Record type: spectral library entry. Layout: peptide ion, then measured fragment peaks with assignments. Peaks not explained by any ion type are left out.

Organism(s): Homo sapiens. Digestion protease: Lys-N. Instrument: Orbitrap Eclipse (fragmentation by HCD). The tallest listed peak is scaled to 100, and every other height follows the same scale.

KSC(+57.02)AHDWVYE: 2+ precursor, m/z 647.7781
mz[130.051] = 7 y1-18
mz[136.075] = 100 immonium Y
mz[148.060] = 21 y1
mz[159.091] = 38 immonium W
mz[302.114] = 9 int(DW)
mz[311.123] = 82 y2
mz[350.147] = 19 b6^2
mz[429.188] = 54 b4-18
mz[434.179] = 7 b7-18^2
mz[434.670] = 10 b7-17^2
mz[443.187] = 73 b7^2
mz[492.716] = 30 b8^2
mz[584.260] = 14 b5
mz[682.262] = 8 b6-17
mz[699.288] = 55 b6
mz[857.374] = 15 a7
mz[867.350] = 8 b7-18
mz[885.365] = 41 b7
mz[956.439] = 22 a8
mz[966.420] = 9 b8-18
mz[967.405] = 7 b8-17
mz[984.431] = 68 b8
Confidence: very high

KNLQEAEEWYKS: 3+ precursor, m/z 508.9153
mz[136.075] = 64 immonium Y
mz[159.091] = 77 immonium W
mz[201.087] = 14 int(EA)
mz[217.119] = 13 y2-17
mz[234.145] = 70 y2
mz[241.082] = 25 int(EE-18)
mz[259.092] = 20 int(EE)
mz[283.634] = 14 y4-17^2
mz[292.166] = 55 int(YK)
mz[298.118] = 18 int(EW-18)
mz[316.130] = 15 int(EW)
mz[339.203] = 16 b3-17
mz[356.230] = 21 b3
mz[397.208] = 51 y3
mz[427.159] = 13 int(EEW-18)
mz[445.171] = 14 int(EEW)
mz[467.259] = 20 b4-17
mz[484.287] = 42 b4
mz[583.285] = 45 y4
mz[596.305] = 28 b5-17
mz[613.331] = 100 b5
mz[666.355] = 12 b6-18
mz[684.364] = 38 b6
mz[694.324] = 16 y5-18
mz[712.327] = 38 y5
mz[813.410] = 18 b7
mz[841.369] = 31 y6
Confidence: very high